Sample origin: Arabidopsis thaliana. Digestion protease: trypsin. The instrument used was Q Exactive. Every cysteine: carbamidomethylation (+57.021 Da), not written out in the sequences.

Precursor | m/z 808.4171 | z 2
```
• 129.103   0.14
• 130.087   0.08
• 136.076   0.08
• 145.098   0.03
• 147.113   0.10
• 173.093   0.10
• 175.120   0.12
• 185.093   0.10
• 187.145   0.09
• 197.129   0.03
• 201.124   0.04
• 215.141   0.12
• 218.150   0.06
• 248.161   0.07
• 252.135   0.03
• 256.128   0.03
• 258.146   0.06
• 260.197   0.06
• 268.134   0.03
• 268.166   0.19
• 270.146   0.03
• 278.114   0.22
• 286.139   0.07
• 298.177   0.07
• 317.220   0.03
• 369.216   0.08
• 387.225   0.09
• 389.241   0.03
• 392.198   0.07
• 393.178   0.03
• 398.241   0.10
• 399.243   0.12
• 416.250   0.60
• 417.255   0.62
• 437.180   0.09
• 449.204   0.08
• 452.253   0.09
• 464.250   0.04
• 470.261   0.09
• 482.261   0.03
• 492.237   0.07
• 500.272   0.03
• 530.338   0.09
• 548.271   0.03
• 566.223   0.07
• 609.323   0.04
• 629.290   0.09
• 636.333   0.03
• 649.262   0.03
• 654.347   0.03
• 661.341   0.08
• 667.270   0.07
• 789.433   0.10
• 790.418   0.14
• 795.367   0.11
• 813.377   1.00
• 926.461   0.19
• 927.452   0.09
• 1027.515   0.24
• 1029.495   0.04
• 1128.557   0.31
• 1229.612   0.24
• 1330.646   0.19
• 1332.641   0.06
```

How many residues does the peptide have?
Peptide length = 15 residues.

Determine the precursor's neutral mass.
Neutral mass: 1614.820 Da; formula: (m/z − 1.00728) × 2.

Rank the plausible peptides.
ATITTTTLPSHDETK
ID confidence: 0.99

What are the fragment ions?
129.103 y1-H2O, 130.087 y1-NH3, 145.098 a2, 147.113 y1, 173.093 b2, 185.093 int PS, 187.145 int TI-CO, 197.129 int TI-H2O, 215.141 int TI, 248.161 y2, 268.166 b3-H2O, 298.177 int LPS, 369.216 b4-H2O, 387.225 b4, 437.180 int PSHD, 470.261 b5-H2O, 492.237 y4, 566.223 int PSHDE, 629.290 y5, 667.270 int PSHDET, 795.367 y7-H2O, 813.377 y7, 926.461 y8, 1027.515 y9, 1128.557 y10, 1229.612 y11, 1330.646 y12